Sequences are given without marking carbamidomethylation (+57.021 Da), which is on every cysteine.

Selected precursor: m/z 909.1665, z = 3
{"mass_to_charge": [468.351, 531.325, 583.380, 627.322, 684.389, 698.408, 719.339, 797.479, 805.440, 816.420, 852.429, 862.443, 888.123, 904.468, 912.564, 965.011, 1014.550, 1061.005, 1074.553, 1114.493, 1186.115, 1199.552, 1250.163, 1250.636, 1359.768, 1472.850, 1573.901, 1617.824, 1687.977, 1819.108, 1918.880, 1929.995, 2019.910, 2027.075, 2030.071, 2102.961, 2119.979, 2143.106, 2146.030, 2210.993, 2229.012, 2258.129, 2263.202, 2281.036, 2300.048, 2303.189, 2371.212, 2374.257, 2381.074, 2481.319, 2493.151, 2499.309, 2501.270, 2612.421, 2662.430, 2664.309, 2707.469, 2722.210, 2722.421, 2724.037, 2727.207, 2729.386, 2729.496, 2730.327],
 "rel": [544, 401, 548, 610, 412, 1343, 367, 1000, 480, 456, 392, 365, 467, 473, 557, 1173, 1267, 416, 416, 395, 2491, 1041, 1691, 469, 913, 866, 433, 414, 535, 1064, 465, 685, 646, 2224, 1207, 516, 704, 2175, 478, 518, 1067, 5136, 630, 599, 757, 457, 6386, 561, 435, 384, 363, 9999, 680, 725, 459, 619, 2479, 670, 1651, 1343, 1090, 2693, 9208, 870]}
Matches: {"IIKIDDVIPSHQITLETDYDRIK": 0.99}
Modified residues: none
Precursor error: +2.9 ppm
Matched intensity: 48%
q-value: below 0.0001
Precursor neutral mass: 2724.478 Da
Stretches of unproven order: I8-S10, H11-Q12, L15-Y19, D20-K23
Assignments: {"b4": 468.351, "y4": 531.325, "b5": 583.380, "y10++": 627.322, "b6": 698.408, "b7": 797.479, "y13++": 816.420, "y16++": 965.011, "y17++": 1014.550, "y20++": 1186.115, "y21++": 1250.163, "b12": 1359.768, "b13": 1472.850, "b14": 1573.901, "y18": 2143.106, "y19": 2258.129, "y20": 2371.212, "y21-H2O": 2481.319, "y21": 2499.309, "y22": 2612.421}

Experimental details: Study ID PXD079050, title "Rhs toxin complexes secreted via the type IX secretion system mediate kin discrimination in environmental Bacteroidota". The sample comes from Chryseobacterium nematophagum. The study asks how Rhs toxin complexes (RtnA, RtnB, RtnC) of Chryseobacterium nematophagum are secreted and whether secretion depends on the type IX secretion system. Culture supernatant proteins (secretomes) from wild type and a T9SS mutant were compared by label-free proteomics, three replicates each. Sample details: material: culture supernatant (secreted proteins); genotype: wild type; time: overnight culture; extract: TCA precipitation. Proteins were subjected to digestion with trypsin. Instrument for these spectra: timsTOF HT.